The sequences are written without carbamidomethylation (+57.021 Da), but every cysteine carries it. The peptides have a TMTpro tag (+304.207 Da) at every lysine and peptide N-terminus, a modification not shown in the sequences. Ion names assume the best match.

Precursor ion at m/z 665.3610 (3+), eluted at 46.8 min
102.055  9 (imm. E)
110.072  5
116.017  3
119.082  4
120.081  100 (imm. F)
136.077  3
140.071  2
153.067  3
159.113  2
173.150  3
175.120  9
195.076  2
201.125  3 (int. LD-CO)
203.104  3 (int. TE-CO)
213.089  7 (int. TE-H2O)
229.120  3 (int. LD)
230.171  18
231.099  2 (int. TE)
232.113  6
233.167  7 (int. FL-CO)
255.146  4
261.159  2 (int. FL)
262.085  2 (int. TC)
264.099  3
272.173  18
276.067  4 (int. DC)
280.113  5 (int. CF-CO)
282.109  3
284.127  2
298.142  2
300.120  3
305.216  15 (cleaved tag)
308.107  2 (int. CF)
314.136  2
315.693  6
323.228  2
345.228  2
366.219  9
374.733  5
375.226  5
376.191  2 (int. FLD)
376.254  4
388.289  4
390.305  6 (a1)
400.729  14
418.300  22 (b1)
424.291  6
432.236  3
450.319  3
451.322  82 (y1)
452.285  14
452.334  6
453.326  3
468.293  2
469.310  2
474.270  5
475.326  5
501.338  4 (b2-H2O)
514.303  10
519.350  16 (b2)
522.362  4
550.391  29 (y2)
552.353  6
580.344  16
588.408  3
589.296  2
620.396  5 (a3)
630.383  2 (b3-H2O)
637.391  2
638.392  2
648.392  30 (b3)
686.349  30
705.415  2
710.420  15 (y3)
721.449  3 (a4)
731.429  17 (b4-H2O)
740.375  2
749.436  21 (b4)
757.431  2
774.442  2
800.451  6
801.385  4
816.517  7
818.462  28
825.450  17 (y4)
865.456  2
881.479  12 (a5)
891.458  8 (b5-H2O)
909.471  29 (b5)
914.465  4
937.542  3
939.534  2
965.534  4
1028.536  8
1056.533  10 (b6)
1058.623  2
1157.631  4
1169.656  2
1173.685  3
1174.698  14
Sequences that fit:
* LTETCFLDCVK [confident, 99%]
Molecular formula: C75[13C]14H146N16[15N]4O26S2 | Precursor error: +5.1 ppm | Intensity explained: 57% | Bonds covered: 10 of 10 | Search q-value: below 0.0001 | Protein match: Mitochondrial import inner membrane translocase subunit Tim9 (Timm9, Q9WV98) | Protein positions: 24-34 | Species: Mus musculus | Observed mass: 1993.061 Da | Order taken from the database: none

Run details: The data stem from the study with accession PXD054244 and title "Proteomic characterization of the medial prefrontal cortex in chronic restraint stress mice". The sample was sourced from Mus musculus. Sample details: material: medial prefrontal cortex. enzyme=trypsin. Data were collected on Orbitrap Fusion Lumos.